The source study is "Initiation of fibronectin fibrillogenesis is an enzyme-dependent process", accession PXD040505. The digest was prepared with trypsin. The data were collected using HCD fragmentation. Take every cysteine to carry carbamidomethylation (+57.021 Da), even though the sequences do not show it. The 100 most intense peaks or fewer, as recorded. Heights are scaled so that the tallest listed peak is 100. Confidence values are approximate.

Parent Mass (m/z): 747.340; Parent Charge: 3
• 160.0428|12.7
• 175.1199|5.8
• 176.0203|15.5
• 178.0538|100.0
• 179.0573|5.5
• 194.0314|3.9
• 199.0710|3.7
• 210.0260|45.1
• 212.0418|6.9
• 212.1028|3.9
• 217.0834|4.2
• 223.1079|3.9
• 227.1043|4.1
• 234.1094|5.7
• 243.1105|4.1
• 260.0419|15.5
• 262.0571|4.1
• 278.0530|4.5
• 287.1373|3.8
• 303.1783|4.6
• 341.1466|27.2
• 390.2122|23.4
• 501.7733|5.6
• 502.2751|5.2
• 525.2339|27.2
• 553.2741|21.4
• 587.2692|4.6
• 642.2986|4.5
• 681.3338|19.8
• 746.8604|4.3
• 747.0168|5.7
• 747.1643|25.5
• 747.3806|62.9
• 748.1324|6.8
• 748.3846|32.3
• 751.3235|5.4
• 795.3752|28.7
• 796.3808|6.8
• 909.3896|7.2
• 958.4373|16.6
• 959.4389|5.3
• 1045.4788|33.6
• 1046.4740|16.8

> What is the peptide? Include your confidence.
PGGEPSPEGTTGQSYNQYSQR
Estimated probability: 99%

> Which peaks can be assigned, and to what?
y1 175.1199; b3 212.1028; int. EP 227.1043; int. NQ 243.1105; int. TGQ 287.1373; y2 303.1783; b4 341.1466; y3 390.2122; b6 525.2339; y4 553.2741; y9++ 587.2692; y5 681.3338; b8 751.3235; y6 795.3752; y6 isotope 796.3808; b10 909.3896; y7 958.4373; y7 isotope 959.4389; y8 1045.4788; y8 isotope 1046.4740